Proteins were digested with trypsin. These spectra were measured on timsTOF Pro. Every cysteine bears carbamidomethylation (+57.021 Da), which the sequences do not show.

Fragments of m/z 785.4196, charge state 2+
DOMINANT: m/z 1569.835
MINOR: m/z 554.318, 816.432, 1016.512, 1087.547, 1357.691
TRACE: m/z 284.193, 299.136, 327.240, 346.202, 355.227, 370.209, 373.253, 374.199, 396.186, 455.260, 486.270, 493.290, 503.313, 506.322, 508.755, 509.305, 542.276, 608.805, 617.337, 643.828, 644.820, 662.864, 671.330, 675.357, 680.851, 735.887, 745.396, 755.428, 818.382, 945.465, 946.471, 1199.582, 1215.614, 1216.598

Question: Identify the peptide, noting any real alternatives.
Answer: {"VLAAQAAEAAGDRGAAK": "99%"}

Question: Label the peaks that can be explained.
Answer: b3 at 284.193, y11²⁺ at 508.755, y6 at 617.337, y14²⁺ at 643.828, y16²⁺ at 735.887, y8 at 745.396, y9 at 816.432, y10 at 945.465, y11 at 1016.512, y12 at 1087.547, y13 at 1215.614, y15 at 1357.691, parent at 1569.835